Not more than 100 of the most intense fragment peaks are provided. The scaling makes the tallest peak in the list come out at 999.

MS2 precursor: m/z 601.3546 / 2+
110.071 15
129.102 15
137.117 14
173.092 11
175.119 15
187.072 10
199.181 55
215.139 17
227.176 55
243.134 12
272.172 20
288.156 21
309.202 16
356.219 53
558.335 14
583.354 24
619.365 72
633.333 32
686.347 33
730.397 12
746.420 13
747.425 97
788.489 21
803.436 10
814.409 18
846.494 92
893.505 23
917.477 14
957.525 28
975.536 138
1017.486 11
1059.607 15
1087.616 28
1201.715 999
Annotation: y3 +PGK(+8) at 309.202, y6 +GSR(+10) at 619.365, y7 +Q at 747.425, y8 +V at 846.494, y9 +E at 975.536, b2 +LL at 227.176, b3 +E at 356.219, b8 at 893.505, y1-18 at 137.117, y7-17 at 730.397, y9-18 at 957.525, a2 at 199.181
Proposed peptide: LLEVQGSR(+10)PGK(+8)
Probability: 99%
Competing matches: nothing close
Elemental formula: C39[13C]12H90N10[15N]6O16 | Mass error: +0.1 ppm | Share of listed intensity explained: 32% | Bonds covered: 5 of 10 | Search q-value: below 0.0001 | Protein: Serine/threonine-protein phosphatase PP1-alpha catalytic subunit (PPP1CA, P62136) | Location: 16-26 | Protein's organism: Homo sapiens

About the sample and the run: Organism of origin: Homo sapiens. The study identifies proteins that interact with PD-1 in Jurkat T cells expressing Twin-Strep-tagged PD-1 after contact with SILAC heavy-labelled Raji B cells, expressing or lacking PD-L1, that present the superantigen SEE. Cells were analysed before stimulation and after 2 min of stimulation, in three independent replicates. Experimental condition: strain: Jurkat T cells with heavy-labelled Raji B cells; material: PD-1-OST affinity-purified complexes from cell lysate; extract: Strep-Tactin affinity purification. The enzyme used for digestion was trypsin. For these measurements the instrument was Orbitrap Fusion Lumos. The software merged each recognised isotope cluster into one peak at charge 1.